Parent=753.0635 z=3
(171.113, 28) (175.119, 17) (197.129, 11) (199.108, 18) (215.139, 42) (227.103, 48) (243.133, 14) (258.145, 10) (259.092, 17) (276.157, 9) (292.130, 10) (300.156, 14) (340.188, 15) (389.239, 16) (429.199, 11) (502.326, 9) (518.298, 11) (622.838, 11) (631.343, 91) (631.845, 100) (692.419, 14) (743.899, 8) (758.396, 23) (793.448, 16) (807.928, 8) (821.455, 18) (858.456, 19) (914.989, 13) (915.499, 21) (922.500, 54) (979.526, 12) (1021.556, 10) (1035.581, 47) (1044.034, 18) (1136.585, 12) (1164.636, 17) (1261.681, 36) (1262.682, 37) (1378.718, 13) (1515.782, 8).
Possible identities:
  GLEEITVHNKDEVYQILEK [confident]
PTMs: none; Elemental formula: C100H161N25O34; Error: +2.2 ppm; Bond coverage: 13 of 18; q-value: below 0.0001; Order taken from the database: G1-L2, N9-K10, E12-V13, Y14-Q15, E18-K19
Peak assignments:
(171.113, 28)(b2) (175.119, 17)(?) (197.129, 11)(?) (199.108, 18)(?) (215.139, 42)(?) (227.103, 48)(?) (243.133, 14)(?) (258.145, 10)(y2-18) (259.092, 17)(?) (276.157, 9)(y2) (292.130, 10)(?) (300.156, 14)(b3) (340.188, 15)(?) (389.239, 16)(y3) (429.199, 11)(b4) (502.326, 9)(y4) (518.298, 11)(int YQIL) (622.838, 11)(?) (631.343, 91)(?) (631.845, 100)(?) (692.419, 14)(?) (743.899, 8)(?) (758.396, 23)(y12(2+)) (793.448, 16)(y6) (807.928, 8)(y13(2+)) (821.455, 18)(?) (858.456, 19)(y14(2+)) (914.989, 13)(y15(2+)) (915.499, 21)(y15(2+) isotope) (922.500, 54)(?) (979.526, 12)(y16(2+)) (1021.556, 10)(y8) (1035.581, 47)(?) (1044.034, 18)(y17(2+)) (1136.585, 12)(y9) (1164.636, 17)(?) (1261.681, 36)(?) (1262.682, 37)(?) (1378.718, 13)(y11) (1515.782, 8)(y12).

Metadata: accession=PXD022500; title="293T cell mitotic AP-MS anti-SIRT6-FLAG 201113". The sample analysed here came from Homo sapiens. Sample conditions: strain: HEK293T; material: cells; treatment: paclitaxel (mitotic arrest); time: mitosis; medium: DMEM with 10% fetal bovine serum; extract: anti-FLAG immunoprecipitation, in-gel digest. The protease used was trypsin. The instrument was Q Exactive HF, and the fragmentation method was HCD.